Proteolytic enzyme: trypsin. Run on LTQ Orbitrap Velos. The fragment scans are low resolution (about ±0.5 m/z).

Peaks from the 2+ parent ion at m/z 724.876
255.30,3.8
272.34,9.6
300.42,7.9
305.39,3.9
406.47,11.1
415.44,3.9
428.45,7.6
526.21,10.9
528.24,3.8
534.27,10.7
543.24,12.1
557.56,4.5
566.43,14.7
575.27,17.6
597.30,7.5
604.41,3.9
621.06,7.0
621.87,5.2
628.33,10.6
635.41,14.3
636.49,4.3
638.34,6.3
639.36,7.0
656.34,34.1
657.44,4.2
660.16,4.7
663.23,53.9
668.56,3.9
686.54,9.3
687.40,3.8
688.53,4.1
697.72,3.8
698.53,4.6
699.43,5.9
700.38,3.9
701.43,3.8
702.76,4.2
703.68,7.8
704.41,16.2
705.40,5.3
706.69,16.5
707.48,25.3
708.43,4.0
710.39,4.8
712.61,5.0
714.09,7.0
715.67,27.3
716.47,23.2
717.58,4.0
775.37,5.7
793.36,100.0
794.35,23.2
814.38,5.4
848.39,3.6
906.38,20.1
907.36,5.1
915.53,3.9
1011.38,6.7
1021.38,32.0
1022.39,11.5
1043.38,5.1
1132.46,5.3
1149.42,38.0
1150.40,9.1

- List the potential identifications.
  WLQDIASTQTGTK
Confidence in the match: 99%

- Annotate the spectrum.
  272.34 [a2] | 406.47 [y4] | 526.21 [b4-NH3] | 534.27 [y5] | 543.24 [b4] | 566.43 [y11-H2O(2+)] | 575.27 [y11(2+)] | 628.33 [a5] | 635.41 [y6] | 636.49 [y6 iso1] | 638.34 [b5-H2O] | 639.36 [b5-NH3] | 656.34 [b5] | 657.44 [b5 iso1] | 704.41 [y7-H2O] | 710.39 [b6-NH3] | 715.67 [p-H2O(2+)] | 775.37 [y8-H2O] | 793.36 [y8] | 794.35 [y8 iso1] | 814.38 [b7] | 906.38 [y9] | 907.36 [y9 iso1] | 915.53 [b8] | 1021.38 [y10] | 1022.39 [y10 iso1] | 1043.38 [b9] | 1132.46 [y11-NH3] | 1149.42 [y11] | 1150.40 [y11 iso1]

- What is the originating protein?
  Fibronectin type-III domain-containing protein (BEMITA_LOCUS4345, A0A9P0A811), residues 603 to 615.

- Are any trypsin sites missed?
  Missed cleavages: none.

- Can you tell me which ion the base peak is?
  m/z 793.36 corresponds to y8, i.e. the last 8 residues (ASTQTGTK), charge 1+.